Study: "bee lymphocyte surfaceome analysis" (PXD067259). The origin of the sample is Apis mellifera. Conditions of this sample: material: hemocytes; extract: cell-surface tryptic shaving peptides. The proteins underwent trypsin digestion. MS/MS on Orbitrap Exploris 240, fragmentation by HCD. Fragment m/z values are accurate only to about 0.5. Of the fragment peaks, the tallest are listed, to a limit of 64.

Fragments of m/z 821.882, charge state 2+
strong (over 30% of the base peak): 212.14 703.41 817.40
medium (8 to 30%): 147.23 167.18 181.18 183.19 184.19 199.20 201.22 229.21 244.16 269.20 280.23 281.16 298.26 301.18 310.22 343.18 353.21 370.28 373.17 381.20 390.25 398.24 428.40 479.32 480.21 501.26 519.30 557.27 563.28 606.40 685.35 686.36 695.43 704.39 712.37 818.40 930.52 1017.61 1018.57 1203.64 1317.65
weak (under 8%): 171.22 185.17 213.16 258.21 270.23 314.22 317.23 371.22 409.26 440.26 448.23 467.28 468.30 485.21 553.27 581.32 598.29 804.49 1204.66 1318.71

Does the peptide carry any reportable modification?
No modification to report.

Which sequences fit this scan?
1) LDPNGESLNPSENEK (prob. 0.99)

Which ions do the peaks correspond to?
147.23 = y1 | 390.25 = y3 | 519.30 = y4 | 606.40 = y5 | 703.41 = y6 | 817.40 = y7 | 409.26 = y7²⁺ | 930.52 = y8 | 1017.61 = y9 | 1203.64 = y11 | 1317.65 = y12 | 229.21 = b2 | 440.26 = b4 | 258.21 = y2-H2O | 373.17 = y3-NH3 | 501.26 = y4-H2O | 686.36 = y6-NH3 | 479.32 = b5-H2O | 695.43 = b7-H2O | 201.22 = a2 | 298.26 = a3 | 598.29 = a6 | 685.35 = y6-H2O or a7 | 704.39 = y6+i | 818.40 = y7+i | 1018.57 = y9+i | 1204.66 = y11+i | 1318.71 = y12+i

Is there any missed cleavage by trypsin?
None were missed.

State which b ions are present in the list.
b2 and b4.

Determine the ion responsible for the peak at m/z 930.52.
The signal at m/z 930.52 corresponds to y8, namely the last 8 residues (LNPSENEK), charge 1+.